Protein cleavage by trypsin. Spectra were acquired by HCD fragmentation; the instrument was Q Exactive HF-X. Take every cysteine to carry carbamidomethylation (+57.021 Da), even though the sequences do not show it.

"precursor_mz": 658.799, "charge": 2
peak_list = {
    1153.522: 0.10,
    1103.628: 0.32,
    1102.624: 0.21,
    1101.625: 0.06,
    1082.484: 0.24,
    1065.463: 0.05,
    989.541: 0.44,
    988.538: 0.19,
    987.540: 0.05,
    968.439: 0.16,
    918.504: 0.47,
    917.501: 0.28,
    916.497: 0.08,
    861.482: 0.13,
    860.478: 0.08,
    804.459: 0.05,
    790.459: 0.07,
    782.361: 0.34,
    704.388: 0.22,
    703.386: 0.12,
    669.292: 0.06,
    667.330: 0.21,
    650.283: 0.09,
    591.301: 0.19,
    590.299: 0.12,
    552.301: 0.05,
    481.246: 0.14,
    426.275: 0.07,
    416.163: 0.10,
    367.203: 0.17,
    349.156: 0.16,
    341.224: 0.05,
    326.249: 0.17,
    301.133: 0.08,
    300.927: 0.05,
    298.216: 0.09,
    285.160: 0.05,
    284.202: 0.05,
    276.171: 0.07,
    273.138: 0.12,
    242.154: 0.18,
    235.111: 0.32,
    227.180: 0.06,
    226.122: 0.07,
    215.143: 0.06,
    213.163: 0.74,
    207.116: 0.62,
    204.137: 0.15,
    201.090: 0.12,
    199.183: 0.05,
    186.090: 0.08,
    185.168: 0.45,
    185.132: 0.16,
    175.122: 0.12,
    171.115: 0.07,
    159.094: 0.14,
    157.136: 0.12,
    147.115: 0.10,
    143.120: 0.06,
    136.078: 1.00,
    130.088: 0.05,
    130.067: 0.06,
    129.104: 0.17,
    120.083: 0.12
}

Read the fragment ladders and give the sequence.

The precursor ion (m/z 658.799, charge 2+) has a neutral mass of 1315.583 Da.

y series (read from the C-terminus; start 19.018, water plus a proton):
y1 147.115: +128.097 = K
y2 204.137: +57.022 = G
y3 367.203: +163.066 = Y
y4 481.246: +114.043 = N
y5 667.330: +186.084 = W
y6 782.361: +115.031 = D
y7 968.439: +186.078 = W
y8 1082.484: +114.045 = N
y9 1153.522: +71.038 = A
Step from the last y ion to MH+: 163.07 = Y

b-ion ladder, read starting at the N-terminus, from a single proton (1.007):
b2 235.111: +234.104 = a gap that could be A + Y, or F + S, or H + P
b3 349.156: +114.045 = N

The peptide assignment is YANWDWNYGK, for which the calculated mass is 1315.562 Da.

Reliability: near certain
Explained peaks: {"129.104": "y(1)-H2O", "130.088": "y(1)-NH3", "136.078": "imm. Y", "147.115": "y(1)", "159.094": "imm. W", "204.137": "y(2)", "207.116": "a(2)", "235.111": "b(2)", "349.156": "b(3)", "367.203": "y(3)", "416.163": "NWD internal", "481.246": "y(4)", "650.283": "prec-NH3^2", "667.330": "y(5)", "782.361": "y(6)", "968.439": "y(7)", "1065.463": "y(8)-NH3", "1082.484": "y(8)", "1153.522": "y(9)"}